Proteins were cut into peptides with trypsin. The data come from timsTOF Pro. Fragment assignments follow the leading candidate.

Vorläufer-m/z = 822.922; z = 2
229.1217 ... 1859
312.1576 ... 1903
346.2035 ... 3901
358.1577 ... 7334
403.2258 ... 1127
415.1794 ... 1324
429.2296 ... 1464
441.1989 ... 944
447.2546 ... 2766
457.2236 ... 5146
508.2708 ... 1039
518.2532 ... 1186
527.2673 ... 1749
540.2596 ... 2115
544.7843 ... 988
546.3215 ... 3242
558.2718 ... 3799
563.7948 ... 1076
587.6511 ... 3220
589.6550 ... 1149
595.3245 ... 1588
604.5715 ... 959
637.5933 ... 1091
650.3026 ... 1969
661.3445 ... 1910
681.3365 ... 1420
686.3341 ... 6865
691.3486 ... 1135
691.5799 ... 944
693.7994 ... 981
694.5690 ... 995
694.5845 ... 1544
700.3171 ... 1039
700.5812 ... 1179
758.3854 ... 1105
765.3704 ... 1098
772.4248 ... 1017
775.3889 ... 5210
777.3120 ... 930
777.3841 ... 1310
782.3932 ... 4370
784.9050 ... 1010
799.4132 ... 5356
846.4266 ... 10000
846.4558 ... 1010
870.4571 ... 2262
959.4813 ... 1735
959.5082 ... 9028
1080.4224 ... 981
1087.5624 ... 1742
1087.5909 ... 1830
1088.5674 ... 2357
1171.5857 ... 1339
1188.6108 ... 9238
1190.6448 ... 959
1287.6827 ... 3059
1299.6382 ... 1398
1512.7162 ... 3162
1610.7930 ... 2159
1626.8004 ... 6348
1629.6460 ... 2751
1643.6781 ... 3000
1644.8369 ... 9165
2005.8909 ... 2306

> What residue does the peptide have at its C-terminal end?
Lysine, symbol K.

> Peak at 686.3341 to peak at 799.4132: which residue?
Subtraction gives 113.0791, which matches the residue mass of leucine or isoleucine (L/I) (113.0841).

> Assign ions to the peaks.
y3 +AQK 346.20, y4 +T 447.25, y5 +V 546.32, y6 +D 661.34, y7 +N 775.39, y8 +A 846.43, y9 +L 959.51, y10 +Q 1087.56, y11 +T 1188.61, y12 +V 1287.68, b3 +LDE 358.16, b4 +V 457.22, b5 +T 558.27, b6 +Q 686.33, b7 +L 799.41, b8 +A 870.46, b12 1299.64, y11-NH3 1171.59, b5-H2O 540.26, b7-NH3 782.39, a4 429.23, p 1644.84, y10 M+1 1088.57

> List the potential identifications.
LDEVTQLANDVTAQK
Match confidence: secure, 99%